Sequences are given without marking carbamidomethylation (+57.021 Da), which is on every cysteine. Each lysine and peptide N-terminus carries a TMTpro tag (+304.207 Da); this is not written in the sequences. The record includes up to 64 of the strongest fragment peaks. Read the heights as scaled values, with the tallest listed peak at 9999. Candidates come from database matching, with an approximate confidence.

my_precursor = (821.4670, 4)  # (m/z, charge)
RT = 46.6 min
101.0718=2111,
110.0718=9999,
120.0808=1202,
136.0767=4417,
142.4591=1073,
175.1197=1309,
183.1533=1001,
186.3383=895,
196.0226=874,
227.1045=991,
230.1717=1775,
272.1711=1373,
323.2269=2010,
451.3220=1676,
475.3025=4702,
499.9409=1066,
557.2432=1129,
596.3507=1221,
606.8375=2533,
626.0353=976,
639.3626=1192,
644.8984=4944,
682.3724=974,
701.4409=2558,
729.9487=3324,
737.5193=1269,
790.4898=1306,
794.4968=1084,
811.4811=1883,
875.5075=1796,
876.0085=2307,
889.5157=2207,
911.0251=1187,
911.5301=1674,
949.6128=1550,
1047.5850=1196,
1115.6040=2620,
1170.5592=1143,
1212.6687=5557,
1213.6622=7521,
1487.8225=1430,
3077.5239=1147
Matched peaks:
  175.1197 y1
  889.5157 y8
  1115.6040 y10
  1212.6687 y11
  606.8375 y11^2
  737.5193 b1
  949.6128 b3
  475.3025 b3^2
  644.8984 b6^2
  701.4409 b7^2
  729.9487 b8^2
  811.4811 b9^2
  875.5075 b10^2
  911.0251 b11^2
  227.1045 internal PE
  101.0718 Q immonium
  110.0718 H immonium
  136.0767 Y immonium
  876.0085 b10^2 isotope
  911.5301 b11^2 isotope
  1213.6622 y11 isotope
Putative peptide: KPDPLEIGYQAHLPPESLSQLVSR
How sure: very strong, 99%
Mods: only the fixed ones
Formula: C136[13C]14H242N34[15N]4O43
Precursor mass error: +3.6 ppm
Bond coverage: 12 of 23
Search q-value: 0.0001
From protein: Protein bassoon (Bsn, O88737)
Residues: 2771-2794
Order not shown by the fragments: P2-D3, P4-E6, H12-L13, P15-E16, S17-S23

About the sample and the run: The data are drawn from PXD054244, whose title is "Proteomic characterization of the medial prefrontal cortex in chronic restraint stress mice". The sample was sourced from Mus musculus. Sample conditions: material: medial prefrontal cortex. Proteins were proteolysed with trypsin. Analysis was carried out on Orbitrap Fusion Lumos.